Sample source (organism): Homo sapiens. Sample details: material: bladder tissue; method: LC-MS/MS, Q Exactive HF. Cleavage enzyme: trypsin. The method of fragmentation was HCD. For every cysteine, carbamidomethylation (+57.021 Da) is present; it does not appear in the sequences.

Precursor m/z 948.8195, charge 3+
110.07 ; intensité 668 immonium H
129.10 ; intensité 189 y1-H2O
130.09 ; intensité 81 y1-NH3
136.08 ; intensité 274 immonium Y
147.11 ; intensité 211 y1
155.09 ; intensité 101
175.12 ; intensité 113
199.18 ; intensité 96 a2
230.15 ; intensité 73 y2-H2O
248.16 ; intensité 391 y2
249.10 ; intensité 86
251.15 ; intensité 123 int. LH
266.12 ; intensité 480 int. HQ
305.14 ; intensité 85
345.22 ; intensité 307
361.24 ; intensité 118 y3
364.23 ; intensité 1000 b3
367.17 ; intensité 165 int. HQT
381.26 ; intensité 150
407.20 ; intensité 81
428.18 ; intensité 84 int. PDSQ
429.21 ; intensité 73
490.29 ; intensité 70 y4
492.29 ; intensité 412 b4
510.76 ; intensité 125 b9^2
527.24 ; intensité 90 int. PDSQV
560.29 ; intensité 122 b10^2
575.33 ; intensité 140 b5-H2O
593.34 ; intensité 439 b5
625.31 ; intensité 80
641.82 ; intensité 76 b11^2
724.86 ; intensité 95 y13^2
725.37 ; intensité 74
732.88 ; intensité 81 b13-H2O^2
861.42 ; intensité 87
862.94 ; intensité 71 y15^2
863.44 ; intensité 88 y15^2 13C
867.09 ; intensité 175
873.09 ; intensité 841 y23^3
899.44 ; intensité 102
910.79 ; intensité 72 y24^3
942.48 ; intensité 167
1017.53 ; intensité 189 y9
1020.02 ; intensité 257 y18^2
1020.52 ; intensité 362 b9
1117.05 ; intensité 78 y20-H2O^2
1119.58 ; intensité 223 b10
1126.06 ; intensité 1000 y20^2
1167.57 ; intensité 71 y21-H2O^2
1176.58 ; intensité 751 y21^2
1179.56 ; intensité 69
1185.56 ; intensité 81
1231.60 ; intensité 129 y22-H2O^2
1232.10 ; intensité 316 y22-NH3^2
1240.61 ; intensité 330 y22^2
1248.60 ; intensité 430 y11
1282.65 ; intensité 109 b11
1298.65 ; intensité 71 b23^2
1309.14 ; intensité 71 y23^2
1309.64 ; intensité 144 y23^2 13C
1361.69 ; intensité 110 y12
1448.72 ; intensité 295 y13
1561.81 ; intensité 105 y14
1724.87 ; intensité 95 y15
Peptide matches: {"ILHQTPDSQVYLSIACGANREEITK isolated at M+1": 0.90}
Modifications: only the fixed ones
Calculated monoisotopic mass: 2842.4283 Da
Neutral mass: 2843.437 Da (M+1 peak)